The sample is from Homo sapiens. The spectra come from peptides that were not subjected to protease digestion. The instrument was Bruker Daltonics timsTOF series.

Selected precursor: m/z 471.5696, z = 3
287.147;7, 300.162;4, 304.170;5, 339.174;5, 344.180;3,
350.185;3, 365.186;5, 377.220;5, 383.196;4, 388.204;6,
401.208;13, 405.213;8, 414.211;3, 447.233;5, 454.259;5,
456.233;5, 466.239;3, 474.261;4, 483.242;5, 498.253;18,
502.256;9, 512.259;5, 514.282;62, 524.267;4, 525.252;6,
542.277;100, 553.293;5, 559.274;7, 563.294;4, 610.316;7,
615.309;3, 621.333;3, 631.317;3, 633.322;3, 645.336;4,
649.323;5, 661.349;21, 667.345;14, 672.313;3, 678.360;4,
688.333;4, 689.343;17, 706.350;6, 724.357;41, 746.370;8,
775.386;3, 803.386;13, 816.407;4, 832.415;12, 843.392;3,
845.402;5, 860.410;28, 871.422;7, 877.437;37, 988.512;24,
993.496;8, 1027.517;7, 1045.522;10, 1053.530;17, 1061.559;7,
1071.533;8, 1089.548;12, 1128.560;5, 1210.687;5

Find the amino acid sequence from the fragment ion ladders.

The 3+ precursor at m/z 471.5696 corresponds to a neutral mass of 1411.687 Da.

Beginning at water plus a proton (19.018), read the y ions from the C-terminus:
y 553.293: +534.275 = unidentified residues
y 610.316: +57.023 = G
y 667.345: +57.029 = G
y 724.357: +57.012 = G
y 871.422: +147.065 = F
The gap from the last y ion to the whole peptide (MH+) is 541.27, which corresponds to unidentified residues

b series, N-terminal residue first, counted from a proton (1.007):
b2 304.170: +303.163 = tentatively F + R, order unknown
b3 405.213: +101.043 = T
b4 542.277: +137.064 = H
b5 689.343: +147.066 = F
b6 746.370: +57.027 = G
b7 803.386: +57.016 = G
b8 860.410: +57.024 = G
b9 988.512: +128.102 = K
b10 1089.548: +101.036 = T
Subtract the last b ion from the whole peptide (MH+, less water): 305.14 = unidentified residues

Together the steps give <gap 303.163>THFGGGKT<gap 305.14>, with each open stretch written as its mass.

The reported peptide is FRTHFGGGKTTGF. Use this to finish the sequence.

FR weighs 303.170, for the gap of 303.163.
TGF weighs 305.138, for the gap of 305.14.
The peptide's calculated mass is 1411.700 Da.

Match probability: 0.99
Peaks accounted for: 287.15 = b2-NH3 | 300.16 = GGGK internal | 304.17 = b2 | 377.22 = a3 | 405.21 = b3 | 514.28 = a4 | 524.27 = b4-H2O | 525.25 = b4-NH3 | 542.28 = b4 | 553.29 = y5 | 610.32 = y6 | 615.31 = b12-H2O++ | 633.32 = y12++ | 649.32 = y7-H2O | 661.35 = a5 | 667.35 = y7 | 672.31 = b5-NH3 | 689.34 = b5 | 706.35 = y8-H2O | 724.36 = y8 | 746.37 = b6 | 775.39 = a7 | 803.39 = b7 | 832.42 = a8 | 843.39 = b8-NH3 | 860.41 = b8 | 871.42 = y9 | 988.51 = b9 | 1061.56 = a10 | 1071.53 = b10-H2O | 1089.55 = b10